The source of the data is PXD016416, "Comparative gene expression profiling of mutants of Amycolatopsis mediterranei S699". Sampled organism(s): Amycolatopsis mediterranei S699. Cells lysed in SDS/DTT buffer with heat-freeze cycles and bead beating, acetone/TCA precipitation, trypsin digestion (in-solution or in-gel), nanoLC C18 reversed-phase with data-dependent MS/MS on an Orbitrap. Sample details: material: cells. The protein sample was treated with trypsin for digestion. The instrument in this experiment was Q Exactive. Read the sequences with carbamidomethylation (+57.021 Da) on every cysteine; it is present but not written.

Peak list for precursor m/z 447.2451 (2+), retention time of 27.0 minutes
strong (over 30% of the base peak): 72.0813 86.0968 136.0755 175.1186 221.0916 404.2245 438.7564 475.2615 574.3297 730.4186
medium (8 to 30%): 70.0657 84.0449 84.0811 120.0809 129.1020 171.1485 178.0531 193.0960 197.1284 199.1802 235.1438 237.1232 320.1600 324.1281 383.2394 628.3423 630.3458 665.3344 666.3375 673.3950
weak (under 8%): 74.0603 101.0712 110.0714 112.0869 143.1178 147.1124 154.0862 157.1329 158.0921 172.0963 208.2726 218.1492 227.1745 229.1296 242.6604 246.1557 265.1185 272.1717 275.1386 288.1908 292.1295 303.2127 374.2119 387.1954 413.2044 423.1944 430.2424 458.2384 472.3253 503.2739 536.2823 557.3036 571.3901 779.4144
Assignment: YGVVAGTAR
Confidence: high
Modifications: none | Elemental formula: C39H64N12O12 | Error: -1.1 ppm | Intensity explained: 56% | Cleavages seen: 7 of 8 | Organism: Amycolatopsis mediterranei
Ion assignments:
  175.12 y1
  246.16 y2
  404.22 y4
  475.26 y5
  574.33 y6
  673.40 y7
  730.42 y8
  221.09 b2
  320.16 b3
  158.09 y1-17
  229.13 y2-17
  387.20 y4-17
  458.24 y5-17
  557.30 y6-17
  193.10 a2
  72.08 imm. V
  74.06 imm. T
  112.09 imm. R-17
  136.08 imm. Y